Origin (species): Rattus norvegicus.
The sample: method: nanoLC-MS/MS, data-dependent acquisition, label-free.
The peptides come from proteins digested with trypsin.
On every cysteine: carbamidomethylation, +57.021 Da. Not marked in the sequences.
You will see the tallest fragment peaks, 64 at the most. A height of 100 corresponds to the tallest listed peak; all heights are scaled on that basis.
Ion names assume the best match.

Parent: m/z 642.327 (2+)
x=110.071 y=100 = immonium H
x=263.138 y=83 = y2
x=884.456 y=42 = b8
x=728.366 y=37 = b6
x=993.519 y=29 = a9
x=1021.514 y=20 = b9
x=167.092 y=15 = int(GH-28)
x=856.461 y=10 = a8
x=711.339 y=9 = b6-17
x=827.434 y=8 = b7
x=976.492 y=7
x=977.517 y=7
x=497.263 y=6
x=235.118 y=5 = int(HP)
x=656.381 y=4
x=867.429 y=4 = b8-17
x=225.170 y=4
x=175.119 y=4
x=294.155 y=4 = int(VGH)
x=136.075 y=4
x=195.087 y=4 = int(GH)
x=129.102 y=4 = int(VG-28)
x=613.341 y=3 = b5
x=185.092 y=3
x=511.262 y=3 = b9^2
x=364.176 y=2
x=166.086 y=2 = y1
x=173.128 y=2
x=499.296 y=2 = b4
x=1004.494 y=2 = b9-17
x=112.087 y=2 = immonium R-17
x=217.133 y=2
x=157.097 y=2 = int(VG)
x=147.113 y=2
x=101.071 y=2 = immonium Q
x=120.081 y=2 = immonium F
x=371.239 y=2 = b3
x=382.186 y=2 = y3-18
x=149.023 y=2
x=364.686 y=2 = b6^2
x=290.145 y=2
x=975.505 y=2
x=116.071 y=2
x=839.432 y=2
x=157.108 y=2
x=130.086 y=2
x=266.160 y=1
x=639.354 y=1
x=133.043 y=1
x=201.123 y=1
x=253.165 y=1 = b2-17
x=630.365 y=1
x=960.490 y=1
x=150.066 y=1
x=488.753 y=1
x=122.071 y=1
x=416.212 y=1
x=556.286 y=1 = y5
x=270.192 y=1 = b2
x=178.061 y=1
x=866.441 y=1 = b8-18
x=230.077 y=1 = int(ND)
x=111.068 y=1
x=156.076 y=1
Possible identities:
1. RLTQNDVGHPF (very strong, 99%)
Modifications: none
Chemical formula: C56H86N18O17
Monoisotopic mass: 1282.6418 Da
Cleavages seen: 9 of 10
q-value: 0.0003
Source protein: Pro-epidermal growth factor (Egf, P07522)
Location: 680-690
Measured neutral mass: 1282.639 Da
Termini: one end was not made by the enzyme
Residues the ladder does not order: R1-L2